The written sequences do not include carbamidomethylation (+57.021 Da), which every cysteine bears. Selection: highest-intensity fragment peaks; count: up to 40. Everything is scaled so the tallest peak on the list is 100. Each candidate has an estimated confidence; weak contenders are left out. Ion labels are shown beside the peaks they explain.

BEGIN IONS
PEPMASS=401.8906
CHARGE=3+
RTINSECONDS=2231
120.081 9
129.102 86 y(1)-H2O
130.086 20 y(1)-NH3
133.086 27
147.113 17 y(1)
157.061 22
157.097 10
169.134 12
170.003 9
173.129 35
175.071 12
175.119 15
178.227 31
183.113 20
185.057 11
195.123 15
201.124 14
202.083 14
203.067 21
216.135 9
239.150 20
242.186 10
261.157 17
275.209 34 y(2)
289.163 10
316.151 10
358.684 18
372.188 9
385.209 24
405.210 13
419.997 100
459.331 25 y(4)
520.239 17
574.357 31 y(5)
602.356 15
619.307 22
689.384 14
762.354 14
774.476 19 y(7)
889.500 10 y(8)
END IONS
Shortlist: {"INSDSLDAIKK": "95%"}
Modifications: none
Formula: C51H90N14O19
Precursor mass error: -0.6 ppm
Protein's organism: Plasmodium berghei
Measured neutral mass: 1202.650 Da
Residues the ladder does not order: I1-S3, S5-L6, A8-I9

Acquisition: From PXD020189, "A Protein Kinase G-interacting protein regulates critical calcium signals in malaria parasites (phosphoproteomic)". Organism: Plasmodium berghei ANKA. The study examines how the cGMP-dependent protein kinase PKG controls calcium signals in malaria parasites through its partner protein ICM1. Phosphoproteomic analysis in Plasmodium berghei gametocytes maps a densely phosphorylated ICM1 region whose phosphorylation depends on PKG activity. Conditions of this sample: strain: ANKA. Protease used: trypsin. MS/MS acquired on Orbitrap Fusion Lumos.